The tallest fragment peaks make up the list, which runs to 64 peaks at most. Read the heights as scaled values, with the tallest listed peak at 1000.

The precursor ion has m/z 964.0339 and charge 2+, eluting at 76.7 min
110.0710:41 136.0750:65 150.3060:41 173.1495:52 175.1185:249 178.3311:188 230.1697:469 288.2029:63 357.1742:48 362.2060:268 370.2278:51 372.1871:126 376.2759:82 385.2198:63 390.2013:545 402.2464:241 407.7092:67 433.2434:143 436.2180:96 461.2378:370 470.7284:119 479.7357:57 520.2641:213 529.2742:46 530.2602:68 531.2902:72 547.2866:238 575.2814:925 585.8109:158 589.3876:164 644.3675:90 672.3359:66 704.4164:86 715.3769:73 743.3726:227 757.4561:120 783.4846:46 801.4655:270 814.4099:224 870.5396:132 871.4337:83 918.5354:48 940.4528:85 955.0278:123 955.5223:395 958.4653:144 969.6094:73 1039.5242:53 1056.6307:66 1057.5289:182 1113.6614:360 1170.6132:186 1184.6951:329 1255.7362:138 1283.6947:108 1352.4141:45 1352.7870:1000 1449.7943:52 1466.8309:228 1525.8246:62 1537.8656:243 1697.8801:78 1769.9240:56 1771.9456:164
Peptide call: (tmt)-C(cam)ANPAAGSVILLENLR [firm, 99%]
Elemental formula: C80[13C]4H144N23[15N]O25S
Precursor mass error: -1.4 ppm
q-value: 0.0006
Termini: one end was not made by the enzyme
Order not shown by the fragments: none
Peak identities: 1352.7870: y13 | 575.2814: b3 | 390.2013: b1 | 230.1697: intact tag | 955.5223: p-NH3++ | 461.2378: b2 | 1113.6614: y10 | 1184.6951: y11 | 362.2060: a1 | 175.1185: y1 | 1537.8656: y15 | 402.2464: y3 | 547.2866: a3 | 1466.8309: y14 | 743.3726: b5 | 814.4099: b6 | 1170.6132: b10 | 1057.5289: b9 | 958.4653: b8 | 433.2434: a2 | 1255.7362: y12 | 870.5396: y7 | 955.0278: p-H2O++ | 757.4561: y6 | 1283.6947: b11 | 644.3675: y5 | 940.4528: b8-H2O | 871.4337: b7 | 715.3769: a5 | 969.6094: y8 | 531.2902: y4 | 1056.6307: y9 | 672.3359: b4 | 385.2198: y3-NH3 | 288.2029: y2 | 1525.8246: b13 | 1039.5242: b9-H2O | 1449.7943: y14-NH3 | 357.1742: internal LEN

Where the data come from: This sample is of Homo sapiens origin. Recorded for this sample: material: cultured cells. Cleavage enzyme: trypsin. For these measurements the instrument was Orbitrap Fusion Lumos and fragmentation was done by HCD.